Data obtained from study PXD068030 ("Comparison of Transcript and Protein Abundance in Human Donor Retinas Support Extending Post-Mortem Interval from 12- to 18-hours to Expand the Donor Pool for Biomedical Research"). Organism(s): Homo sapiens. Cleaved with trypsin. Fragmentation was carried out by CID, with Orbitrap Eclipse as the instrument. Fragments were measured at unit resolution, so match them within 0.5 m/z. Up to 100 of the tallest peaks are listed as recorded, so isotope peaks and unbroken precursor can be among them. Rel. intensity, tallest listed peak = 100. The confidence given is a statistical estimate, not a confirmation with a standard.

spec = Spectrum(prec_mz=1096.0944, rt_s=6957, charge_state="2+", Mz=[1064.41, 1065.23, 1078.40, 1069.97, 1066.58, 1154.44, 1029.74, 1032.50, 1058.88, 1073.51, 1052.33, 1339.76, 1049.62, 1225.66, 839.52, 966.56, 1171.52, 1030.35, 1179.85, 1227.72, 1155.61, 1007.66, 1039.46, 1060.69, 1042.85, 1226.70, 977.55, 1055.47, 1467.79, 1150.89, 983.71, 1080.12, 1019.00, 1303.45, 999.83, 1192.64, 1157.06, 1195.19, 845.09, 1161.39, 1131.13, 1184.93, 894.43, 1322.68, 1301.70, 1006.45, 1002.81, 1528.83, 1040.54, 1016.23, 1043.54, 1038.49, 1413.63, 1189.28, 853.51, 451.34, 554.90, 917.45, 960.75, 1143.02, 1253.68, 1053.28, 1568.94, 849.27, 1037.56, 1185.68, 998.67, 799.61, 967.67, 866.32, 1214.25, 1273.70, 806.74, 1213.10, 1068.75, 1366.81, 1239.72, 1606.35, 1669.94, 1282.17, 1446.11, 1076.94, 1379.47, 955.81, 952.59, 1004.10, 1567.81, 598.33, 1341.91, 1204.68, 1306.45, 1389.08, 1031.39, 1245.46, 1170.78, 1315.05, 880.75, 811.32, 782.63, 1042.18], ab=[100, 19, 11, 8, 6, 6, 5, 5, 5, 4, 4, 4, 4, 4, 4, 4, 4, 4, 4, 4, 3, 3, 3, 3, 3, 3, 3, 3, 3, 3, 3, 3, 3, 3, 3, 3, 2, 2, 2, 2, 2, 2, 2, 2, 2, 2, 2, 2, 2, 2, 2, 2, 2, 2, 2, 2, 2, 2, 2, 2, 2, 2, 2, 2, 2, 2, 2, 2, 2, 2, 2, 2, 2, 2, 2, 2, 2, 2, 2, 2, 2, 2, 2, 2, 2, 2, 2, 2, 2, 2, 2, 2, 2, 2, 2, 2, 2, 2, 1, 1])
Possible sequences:
- [TMTpro]-AM[Oxidation]TTGAIAAMLSTILYSR, 0.90
PTMs: a TMTpro tag on the N-terminus and oxidation on M2
Elemental formula: C89[13C]7H164N22[15N]2O29S2
Matched intensity: 7%
Cleavages seen: 3 of 17
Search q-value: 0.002
Protein: Proteasome subunit beta type-1 (PSMB1, P20618)
Protein positions: 110-127
Taxon: Homo sapiens
Residues whose order the peaks leave open: A1-A6, A8-L11, S12-R18
Fragment assignments:
| m/z | ion |
|---|---|
| 1066.58 | y9-NH3 |
| 1225.66 | y11 |
| 839.52 | y7 |
| 966.56 | b7 |
| 1226.70 | y11+i |
| 853.51 | b6 |
| 967.67 | b7+i |